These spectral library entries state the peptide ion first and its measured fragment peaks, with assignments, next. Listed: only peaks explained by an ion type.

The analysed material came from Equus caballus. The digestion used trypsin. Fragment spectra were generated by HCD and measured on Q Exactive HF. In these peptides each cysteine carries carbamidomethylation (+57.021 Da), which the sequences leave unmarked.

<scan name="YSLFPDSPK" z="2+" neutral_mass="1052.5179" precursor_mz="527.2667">
<productMz>120.081 129.102 130.086 136.076 147.113 223.108 233.090 244.166 251.101 300.118 331.196 346.177 447.189 543.276 690.348 803.435 890.462</productMz>
<rel>0.396 0.111 0.042 1.000 0.132 0.246 0.079 0.182 0.253 0.076 0.204 0.240 0.051 0.785 0.438 0.262 0.378</rel>
<annotation>"F immonium" "y(1)-18" "y(1)-17" "Y immonium" "y(1)" "a(2)" "b(2)-18" "y(2)" "b(2)" "internal PDS" "y(3)" "b(3)-18" "internal FPDS" "y(5)" "y(6)" "y(7)" "y(8)"</annotation>
</scan>
P(correct): 99%